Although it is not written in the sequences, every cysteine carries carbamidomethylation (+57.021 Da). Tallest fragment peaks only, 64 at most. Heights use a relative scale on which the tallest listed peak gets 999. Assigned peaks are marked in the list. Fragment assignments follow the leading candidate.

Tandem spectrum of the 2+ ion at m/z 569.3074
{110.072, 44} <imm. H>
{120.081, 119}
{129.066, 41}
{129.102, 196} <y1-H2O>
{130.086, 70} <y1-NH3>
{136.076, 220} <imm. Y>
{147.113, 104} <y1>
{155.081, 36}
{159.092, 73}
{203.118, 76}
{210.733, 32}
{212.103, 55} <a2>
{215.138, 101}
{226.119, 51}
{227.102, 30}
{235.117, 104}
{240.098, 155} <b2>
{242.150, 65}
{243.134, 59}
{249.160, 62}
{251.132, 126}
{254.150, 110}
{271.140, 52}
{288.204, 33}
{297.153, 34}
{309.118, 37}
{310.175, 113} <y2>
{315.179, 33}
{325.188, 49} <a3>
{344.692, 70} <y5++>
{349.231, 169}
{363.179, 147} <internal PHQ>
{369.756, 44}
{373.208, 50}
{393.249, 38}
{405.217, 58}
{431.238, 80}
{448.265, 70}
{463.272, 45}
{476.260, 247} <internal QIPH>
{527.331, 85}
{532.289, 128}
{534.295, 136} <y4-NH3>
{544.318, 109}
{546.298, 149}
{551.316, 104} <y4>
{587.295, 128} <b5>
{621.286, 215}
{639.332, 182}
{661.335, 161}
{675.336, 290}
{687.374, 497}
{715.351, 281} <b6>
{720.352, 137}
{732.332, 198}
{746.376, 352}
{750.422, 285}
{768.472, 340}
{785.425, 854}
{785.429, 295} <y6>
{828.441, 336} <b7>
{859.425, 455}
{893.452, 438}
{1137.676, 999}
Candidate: (pyro)-QQIPHQIYK - very strong
PTMs: cyclisation to pyroglutamate on the N-terminus
Elemental formula: C53H80N14O14
Theoretical neutral mass: 1136.5978 Da
Error: +2.1 ppm
Matched intensity: 26%
Backbone bonds with an ion: 7 of 8
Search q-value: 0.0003
Source protein: Mitochondrial import inner membrane translocase subunit Tim21 (CHLRE_09g405550v5, A0A2K3DF96)
Protein positions: 198-206
Neutral mass: 1136.600 Da
Residues the ladder does not order: Q1-Q2

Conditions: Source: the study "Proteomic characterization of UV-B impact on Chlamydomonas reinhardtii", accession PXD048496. Sample from Chlamydomonas reinhardtii. Cells disrupted with glass beads; membrane-enriched pellet solubilized in SDS/Laemmli, stacked in NuPAGE gel, in-gel trypsin digestion; nanoLC-MS/MS on a C18 column with 120-min gradient, Q Exactive HF, label-free. The sample: material: cells, membrane-enriched pellet; treatment: UV-B; time: 16 h; medium: High Salt Medium. Enzyme: trypsin. Measured on Q Exactive HF.